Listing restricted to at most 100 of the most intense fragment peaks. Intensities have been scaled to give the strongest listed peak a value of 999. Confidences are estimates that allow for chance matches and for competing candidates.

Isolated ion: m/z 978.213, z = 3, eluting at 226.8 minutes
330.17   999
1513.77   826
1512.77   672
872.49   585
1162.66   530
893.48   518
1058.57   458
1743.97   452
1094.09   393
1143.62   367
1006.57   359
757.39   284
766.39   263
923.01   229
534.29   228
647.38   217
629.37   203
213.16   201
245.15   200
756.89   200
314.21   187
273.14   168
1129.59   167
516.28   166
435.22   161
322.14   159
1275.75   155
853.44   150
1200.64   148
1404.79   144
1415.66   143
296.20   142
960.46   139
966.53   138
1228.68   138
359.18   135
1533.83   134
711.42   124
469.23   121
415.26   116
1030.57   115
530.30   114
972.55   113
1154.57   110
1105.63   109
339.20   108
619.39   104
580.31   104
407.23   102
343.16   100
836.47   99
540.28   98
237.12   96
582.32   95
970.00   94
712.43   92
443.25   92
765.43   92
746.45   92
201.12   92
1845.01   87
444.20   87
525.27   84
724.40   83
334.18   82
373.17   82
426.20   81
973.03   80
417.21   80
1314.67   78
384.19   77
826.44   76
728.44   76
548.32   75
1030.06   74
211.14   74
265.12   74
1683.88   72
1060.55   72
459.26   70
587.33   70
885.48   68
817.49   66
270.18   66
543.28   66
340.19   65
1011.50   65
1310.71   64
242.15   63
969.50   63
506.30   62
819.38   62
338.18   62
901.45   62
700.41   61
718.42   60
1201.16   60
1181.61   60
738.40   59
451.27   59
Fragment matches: 201.12: internal-VT, 211.14: internal-PI, 213.16: b2, 237.12: internal-TY-CO, 242.15: internal-IGA, 265.12: internal-TY, 270.18: internal-GIV, 296.20: b3-H2O, 314.21: b3, 322.14: internal-TYG, 334.18: internal-YGI, 338.18: y2, 340.19: internal-PIE, 343.16: internal-VAGD, 373.17: internal-GDVT, 435.22: internal-TYGI, 451.27: y3, 459.26: b4-H2O, 469.23: internal-PIEE, 516.28: b5-H2O, 534.29: b5, 580.31: y4, 582.32: internal-PIEEI, 619.39: a6, 629.37: b6-H2O, 647.38: b6, 728.44: b7-H2O, 746.45: b7, 765.43: y5, 836.47: y6, 872.49: y15 2+, 893.48: y7, 923.01: y16 2+, 972.55: y17 2+, 1006.57: y8, 1030.06: y18 2+, 1030.57: y18 2+ isotope, 1058.57: y19 2+, 1094.09: y20 2+, 1105.63: y9, 1143.62: y21 2+, 1162.66: y10, 1228.68: y23 2+, 1275.75: y11, 1404.79: y12, 1533.83: y13, 1743.97: y15, 1845.01: y16
Likeliest peptide: LVTYGIVAGDVTPIEEIGVIGAK[Carbamidomethyl]ELYR
Confidence in the match: 0.90
Molecular formula: C134H218N32O41; Bonds covered: 23 of 26; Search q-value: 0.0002; Precursor neutral mass: 2931.617 Da; Residues whose order the peaks leave open: L1-V2, P13-I14, Y26-R27

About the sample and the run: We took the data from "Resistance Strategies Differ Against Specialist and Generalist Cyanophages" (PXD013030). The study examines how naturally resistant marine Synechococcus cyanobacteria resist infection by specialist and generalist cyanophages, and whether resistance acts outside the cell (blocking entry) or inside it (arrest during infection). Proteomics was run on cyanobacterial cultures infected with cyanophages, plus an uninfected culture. Experimental condition: organism: Synechococcus; treatment: cyanophage infection. The digestion used trypsin. Fragment spectra were generated by HCD and measured on Q Exactive.